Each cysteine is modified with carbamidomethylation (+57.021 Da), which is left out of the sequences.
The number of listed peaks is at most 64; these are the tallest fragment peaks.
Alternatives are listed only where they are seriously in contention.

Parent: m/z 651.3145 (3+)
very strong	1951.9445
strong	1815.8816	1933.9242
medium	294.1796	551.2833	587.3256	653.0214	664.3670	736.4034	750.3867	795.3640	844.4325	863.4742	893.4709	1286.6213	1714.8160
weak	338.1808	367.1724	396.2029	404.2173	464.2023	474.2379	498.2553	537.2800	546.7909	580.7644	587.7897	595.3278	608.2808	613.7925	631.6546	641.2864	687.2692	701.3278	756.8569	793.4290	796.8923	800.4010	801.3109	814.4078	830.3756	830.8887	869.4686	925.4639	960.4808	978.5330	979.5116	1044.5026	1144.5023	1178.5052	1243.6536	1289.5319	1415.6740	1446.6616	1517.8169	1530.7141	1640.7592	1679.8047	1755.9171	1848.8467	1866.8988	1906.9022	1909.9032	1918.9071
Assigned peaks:
* 294.18 = y(2)
* 551.28 = y(4)
* 664.37 = y(5)
* 1044.50 = y(8)
* 1286.62 = y(10)
* 1415.67 = y(11)
* 367.17 = b(3)
* 537.28 = b(5)
* 795.36 = b(7)
* 580.76 = b(10)++
* 701.33 = b(12)++
* 1530.71 = b(13)
* 756.86 = b(13)-H2O++
* 1640.76 = b(14)-H2O
* 1951.94 = precursor
Possible peptides: {"HTQAVEELTEQLEQFK plus a sodium ion in place of a proton (+21.982 Da), site not determined": 0.40}
Neutral mass: 1950.922 Da

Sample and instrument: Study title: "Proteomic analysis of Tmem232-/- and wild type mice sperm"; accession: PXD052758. Source species: Mus musculus. Conditions of this sample: material: sperm from caudal epididymis; time: 8 weeks old; multiplexed genotypes: Tmem232 knockout and wild type. The protease used was trypsin. Tandem mass spectra were obtained on timsTOF Pro. The software merged each recognised isotope cluster into one peak at charge 1.